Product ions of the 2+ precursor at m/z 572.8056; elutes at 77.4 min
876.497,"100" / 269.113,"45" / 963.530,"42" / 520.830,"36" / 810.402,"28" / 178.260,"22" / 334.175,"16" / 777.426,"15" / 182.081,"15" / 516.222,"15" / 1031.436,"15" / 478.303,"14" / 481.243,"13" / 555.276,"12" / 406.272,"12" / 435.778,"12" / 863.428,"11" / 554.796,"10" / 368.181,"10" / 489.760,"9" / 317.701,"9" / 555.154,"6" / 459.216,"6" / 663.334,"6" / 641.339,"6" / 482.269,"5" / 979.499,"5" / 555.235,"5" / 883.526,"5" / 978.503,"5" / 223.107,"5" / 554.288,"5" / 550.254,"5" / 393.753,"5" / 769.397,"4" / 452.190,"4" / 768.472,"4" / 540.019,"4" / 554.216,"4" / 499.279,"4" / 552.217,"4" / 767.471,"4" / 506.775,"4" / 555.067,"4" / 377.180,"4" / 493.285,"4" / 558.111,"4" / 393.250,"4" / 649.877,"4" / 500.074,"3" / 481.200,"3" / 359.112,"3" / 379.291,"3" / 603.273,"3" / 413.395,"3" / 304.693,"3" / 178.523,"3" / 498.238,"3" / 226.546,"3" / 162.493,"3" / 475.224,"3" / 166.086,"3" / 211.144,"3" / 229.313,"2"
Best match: LPAPGPPFVSY
How sure: 0.99
Mods: none
Theoretical neutral mass: 1143.5964 Da
Error: +0.2 ppm
Species: Homo sapiens
Matched peaks: 876.497 b(9), 269.113 y(2), 963.530 b(10), 334.175 int(FVS), 777.426 b(8), 182.081 y(1), 863.428 y(8), 368.181 y(3), 211.144 b(2)

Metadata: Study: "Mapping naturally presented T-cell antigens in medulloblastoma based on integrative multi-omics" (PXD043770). The material is from Homo sapiens. Experimental condition: material: brain tumor tissue; clinical group: medulloblastoma; extract: HLA class I immunoprecipitation (W6/32). No digest: the peptides were measured without adding a protease. Spectra were recorded on Orbitrap Fusion Lumos using CID fragmentation.